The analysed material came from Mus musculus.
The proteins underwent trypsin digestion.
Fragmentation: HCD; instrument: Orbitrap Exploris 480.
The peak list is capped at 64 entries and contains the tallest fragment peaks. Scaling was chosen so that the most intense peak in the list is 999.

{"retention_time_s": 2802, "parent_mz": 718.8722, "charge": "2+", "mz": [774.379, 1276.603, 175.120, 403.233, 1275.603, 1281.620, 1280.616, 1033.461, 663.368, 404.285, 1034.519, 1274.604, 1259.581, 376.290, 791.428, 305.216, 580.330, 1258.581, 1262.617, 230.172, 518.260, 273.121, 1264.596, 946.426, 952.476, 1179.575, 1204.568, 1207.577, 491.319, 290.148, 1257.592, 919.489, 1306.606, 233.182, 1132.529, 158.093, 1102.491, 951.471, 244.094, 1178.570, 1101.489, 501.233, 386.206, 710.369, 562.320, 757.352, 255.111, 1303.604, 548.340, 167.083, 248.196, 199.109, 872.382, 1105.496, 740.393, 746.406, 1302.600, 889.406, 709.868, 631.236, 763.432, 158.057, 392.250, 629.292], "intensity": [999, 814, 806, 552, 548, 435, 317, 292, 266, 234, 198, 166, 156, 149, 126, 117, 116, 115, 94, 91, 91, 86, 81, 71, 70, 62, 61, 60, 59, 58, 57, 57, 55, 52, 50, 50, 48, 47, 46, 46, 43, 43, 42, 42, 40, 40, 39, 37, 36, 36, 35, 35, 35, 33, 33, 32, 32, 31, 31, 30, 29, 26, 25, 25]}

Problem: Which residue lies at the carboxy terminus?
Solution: The residue is arginine (R).

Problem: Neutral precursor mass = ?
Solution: The expression (m/z − 1.00728) × 2 evaluates to 1435.730 Da.

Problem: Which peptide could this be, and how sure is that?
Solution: [TMTpro]-VSGDGAQDLDR
Confidence: secure
Alternatives: none

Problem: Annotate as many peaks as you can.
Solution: {"774.379": "y7", "175.120": "y1", "403.233": "y3", "1033.461": "y10", "663.368": "b4", "404.285": "b1", "1034.519": "b8", "376.290": "a1", "791.428": "b6", "305.216": "tag ion", "1262.617": "b10", "518.260": "y4", "273.121": "y2-NH3", "946.426": "y9", "491.319": "b2", "290.148": "y2", "919.489": "b7", "158.093": "y1-NH3", "244.094": "int(QD)", "501.233": "y4-NH3", "386.206": "y3-NH3", "710.369": "parent-H2O 2+ isotope", "757.352": "y7-NH3", "548.340": "b3", "872.382": "y8-NH3", "889.406": "y8", "709.868": "parent-H2O 2+", "763.432": "a6", "629.292": "y5-NH3"}

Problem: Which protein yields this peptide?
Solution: Insulin receptor substrate 2 (Irs2, P81122), residues 555 to 565.

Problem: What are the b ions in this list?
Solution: b1, b2, b3, b4, b6, b7, b8 and b10.

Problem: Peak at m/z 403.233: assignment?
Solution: The m/z 403.233 peak is y3, meaning the last 3 residues (LDR), charge 1+.